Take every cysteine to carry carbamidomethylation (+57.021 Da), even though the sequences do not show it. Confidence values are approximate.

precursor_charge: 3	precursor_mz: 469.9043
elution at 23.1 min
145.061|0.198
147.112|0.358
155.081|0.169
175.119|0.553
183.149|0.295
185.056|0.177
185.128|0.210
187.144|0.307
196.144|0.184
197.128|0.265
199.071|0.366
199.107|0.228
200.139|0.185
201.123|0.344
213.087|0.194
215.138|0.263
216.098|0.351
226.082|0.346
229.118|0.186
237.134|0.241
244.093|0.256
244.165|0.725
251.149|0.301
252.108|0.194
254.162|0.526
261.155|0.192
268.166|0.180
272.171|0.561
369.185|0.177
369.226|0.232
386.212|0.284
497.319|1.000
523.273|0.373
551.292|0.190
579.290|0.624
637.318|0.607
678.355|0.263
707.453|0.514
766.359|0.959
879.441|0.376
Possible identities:
  NELATLENHNPR [very high]
Modified residues: none
Chemical formula: C58H94N20O21
Precursor error: +0.6 ppm
Bond coverage: 8 of 11
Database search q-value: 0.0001
Source protein: NADH-cytochrome b5 reductase (MMYC01_202875, A0A175W9F5)
Location: 254-265
Species: Madurella mycetomatis
Observed mass: 1406.691 Da
Stretches of unproven order: N1-E2, L3-T5
Labelled peaks:
ion	m/z
y1+	175.119
a2+	216.098
b2-H2O+	226.082
b2+	244.093
y2-H2O+	254.162
y2+	272.171
y3-NH3+	369.185
y3+	386.212
y4+	523.273
y5+	637.318
y6+	766.359
y7+	879.441

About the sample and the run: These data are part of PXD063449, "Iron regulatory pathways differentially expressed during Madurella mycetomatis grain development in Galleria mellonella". Sampled organism(s): Madurella mycetomatis. Sample conditions: strain: MM55; material: mycelia; treatment: iron limitation; time: 7 days; medium: iron-deplete yeast nitrogen base with glucose and glutamine, pH 6.5; extract: SDS lysate, FASP tryptic digest. For digestion, trypsin was used. MS/MS on Q Exactive, fragmentation by HCD.